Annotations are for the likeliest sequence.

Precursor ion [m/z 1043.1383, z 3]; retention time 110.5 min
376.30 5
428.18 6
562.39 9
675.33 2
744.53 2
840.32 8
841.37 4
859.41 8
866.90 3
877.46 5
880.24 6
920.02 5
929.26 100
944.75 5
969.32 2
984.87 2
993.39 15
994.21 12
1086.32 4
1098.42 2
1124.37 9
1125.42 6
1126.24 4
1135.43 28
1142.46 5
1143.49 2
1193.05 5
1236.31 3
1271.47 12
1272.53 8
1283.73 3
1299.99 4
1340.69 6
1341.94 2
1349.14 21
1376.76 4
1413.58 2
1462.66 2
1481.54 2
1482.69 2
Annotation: y1 +K[TMT6plex] 376.30; y2 +W 562.39; y3 +L 675.33; y5 +SD 877.46; y13(2+) 929.26; y17(2+) 1135.43; y18(2+) +D 1193.05; y19(2+) +S 1236.31; y21(2+) +PQ 1349.14; b10 1142.46; b11 +E 1271.47; b22(2+) 1283.73; b23(2+) +W 1376.76; y13-H2O(2+) 920.02; y14-H3PO4(2+) 944.75; b10-H2O 1124.37; y14(2+) or b17-H2O(2+) 993.39; b11 M+1 1272.53
Best hit: [Acetyl]-MEEPQSDPSVEPPLS[Phospho]QETFSDLWK[TMT6plex] (0.55); alternatively [Acetyl]-MEEPQSDPSVEPPLSQET[Phospho]FSDLWK[TMT6plex] (0.40); alternatively [Acetyl]-MEEPQSDPSVEPPLSQETFS[Phospho]DLWK[TMT6plex] (0.05)
Protein: Cellular tumor antigen p53 (TP53, P04637)

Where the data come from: Source species: Homo sapiens. Sample conditions: strain: HEK293T; material: cells; extract: phosphopeptide enrichment (Fe-NTA); fraction: 4. The peptides result from digestion with trypsin. Mass spectrometer Orbitrap Fusion Lumos, fragmentation CID. Fragment tolerance: 0.5 m/z.